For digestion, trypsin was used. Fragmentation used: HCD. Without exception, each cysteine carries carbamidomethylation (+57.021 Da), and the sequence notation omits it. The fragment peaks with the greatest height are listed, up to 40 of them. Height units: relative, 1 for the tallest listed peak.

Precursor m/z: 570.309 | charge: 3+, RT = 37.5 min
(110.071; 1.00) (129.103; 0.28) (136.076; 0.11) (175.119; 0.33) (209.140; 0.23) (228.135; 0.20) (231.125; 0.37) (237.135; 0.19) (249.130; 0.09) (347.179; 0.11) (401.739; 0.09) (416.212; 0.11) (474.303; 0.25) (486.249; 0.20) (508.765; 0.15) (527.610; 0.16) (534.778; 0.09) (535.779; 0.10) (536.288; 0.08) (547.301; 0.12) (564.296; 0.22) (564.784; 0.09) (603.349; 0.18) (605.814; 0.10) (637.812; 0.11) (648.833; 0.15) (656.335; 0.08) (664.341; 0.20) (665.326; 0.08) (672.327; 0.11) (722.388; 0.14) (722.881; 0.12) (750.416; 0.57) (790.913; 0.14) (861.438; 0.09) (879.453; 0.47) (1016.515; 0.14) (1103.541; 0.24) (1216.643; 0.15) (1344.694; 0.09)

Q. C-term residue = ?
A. It is arginine (R).

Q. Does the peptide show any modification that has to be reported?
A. The answer is no.

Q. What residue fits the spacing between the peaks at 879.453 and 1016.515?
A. Taking the difference yields 137.062, in agreement with histidine (H), residue mass 137.059.

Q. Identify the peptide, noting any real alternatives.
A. KHVQLSHEFESLVR (prob. 99%)

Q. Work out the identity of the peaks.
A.
110.07: immonium H
175.12: y1+
209.14: internal HV-CO
228.14: internal VQ
237.14: internal HV
249.13: b2-NH3+
474.30: y4+
508.77: y8++
527.61: y13+++
564.30: parent-H2O+++
603.35: y5+
664.34: y11-NH3++
722.39: y12++
750.42: y6+
790.91: y13++
861.44: y7-H2O+
879.45: y7+
1016.52: y8+
1103.54: y9+
1216.64: y10+
1344.69: y11+